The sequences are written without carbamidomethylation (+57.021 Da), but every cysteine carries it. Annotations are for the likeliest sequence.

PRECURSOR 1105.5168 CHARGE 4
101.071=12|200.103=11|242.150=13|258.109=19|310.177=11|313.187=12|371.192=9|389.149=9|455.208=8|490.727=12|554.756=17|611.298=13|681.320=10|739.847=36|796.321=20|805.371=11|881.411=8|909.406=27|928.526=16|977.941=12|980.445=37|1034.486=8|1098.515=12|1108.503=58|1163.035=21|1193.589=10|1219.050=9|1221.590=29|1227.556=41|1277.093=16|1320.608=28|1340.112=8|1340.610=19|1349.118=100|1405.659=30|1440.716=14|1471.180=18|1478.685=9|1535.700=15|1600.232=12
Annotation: y(2) +YK (310.177), y(5) +NQE (681.320), y(15)^2 (977.941), y(16)^2 +L (1034.486), y(17)^2 +Q (1098.515), y(18)^2 +E (1163.035), y(19)^2 +E (1227.556), y(20)^2 +V (1277.093), y(21)^2 +S (1320.608), y(22)^2 +G (1349.118), y(23)^2 +I (1405.659), y(24)^2 +M (1471.180), y(25)^2 +E (1535.700), b(6) (796.321), b(7) +L (909.406), b(7)^2 (455.208), b(8) +A (980.445), b(8)^2 (490.727), b(9) +Q (1108.503), b(9)^2 (554.756), b(10) +I (1221.590), b(10)^2 (611.298), b(12) +QE (1478.685), b(12)^2 (739.847), b(13)^2 +M (805.371), y(19)-NH3^2 (1219.050), y(22)-H2O^2 (1340.112), y(22)-NH3^2 (1340.610), b(15)-H2O^2 (881.411), a(10) (1193.589), internal AQ (200.103), internal QL (242.150), internal QE (258.109), internal QLA (313.187), internal IQE (371.192), internal QEM (389.149), immonium Q (101.071)
Match: GRYCMQLAQIQEMIGSVEEQLAQLRCEMEQQNQEYK
Confidence: firm
PTMs: only the fixed ones
Formula: C183H296N54O63S5
Bonds covered: 18 of 35
Source protein: Keratin, type I cytoskeletal 14 (KRT14, P02533)
Location: 364-399
Protein's organism: Homo sapiens
Observed mass: 4418.038 Da
Order not fixed by the main ion series: G1-Q6, A22-Q31, N32-E34, Y35-K36

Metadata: The sample is from Homo sapiens. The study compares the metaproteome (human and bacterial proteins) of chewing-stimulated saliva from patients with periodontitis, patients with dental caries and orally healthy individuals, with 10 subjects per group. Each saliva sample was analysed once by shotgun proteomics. Sample conditions: material: stimulated saliva; extract: LysC and trypsin digest; method: nano-LC C18 reversed phase, Q Exactive HF, top12 DDA HCD. Peptides were produced with trypsin as the protease. Ion dissociation was performed by HCD.